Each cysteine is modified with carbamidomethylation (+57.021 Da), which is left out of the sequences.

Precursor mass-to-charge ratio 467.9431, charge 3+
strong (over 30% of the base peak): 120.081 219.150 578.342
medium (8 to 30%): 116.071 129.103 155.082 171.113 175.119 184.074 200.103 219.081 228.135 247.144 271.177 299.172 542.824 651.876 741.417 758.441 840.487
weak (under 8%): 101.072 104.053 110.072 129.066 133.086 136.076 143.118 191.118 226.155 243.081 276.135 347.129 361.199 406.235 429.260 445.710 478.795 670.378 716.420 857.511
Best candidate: VFAGAVVAAVRWR
P(correct): 0.99
Could also be: -
Mods: none; Chemical formula: C66H104N20O14; Calculated monoisotopic mass: 1400.8041 Da; Precursor mass error: +2.4 ppm; Intensity explained: 75%; Bond coverage: 8 of 12; Residues whose order the peaks leave open: G4-A5, A8-R11
Identified fragments: y1 = 175.119; y2 = 361.199; y6 = 758.441; y7 = 857.511; y7²⁺ = 429.260; y8²⁺ = 478.795; y10²⁺ = 542.824; y11²⁺ = 578.342; y12²⁺ = 651.876; b2 = 247.144; y5-NH3 = 670.378; y6-NH3 = 741.417; y7-NH3 = 840.487; a2 = 219.150; internal AG-CO = 101.072; internal AG = 129.066; internal AV-CO = 143.118; internal AV = 171.113; internal AGA = 200.103; internal GAV = 228.135; internal FAG = 276.135; internal AGAV = 299.172; immonium F = 120.081

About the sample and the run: organism=Homo sapiens. Recorded for this sample: strain: EBV-transformed B-lymphoblastoid cell line; material: cells; medium: RPMI with 10% fetal calf serum; extract: HLA-DQ bound peptides, anti-DQ affinity purification and acid elution; method: nano-LC C18, Q Exactive data-dependent acquisition, positive mode. Peptides were fragmented with HCD.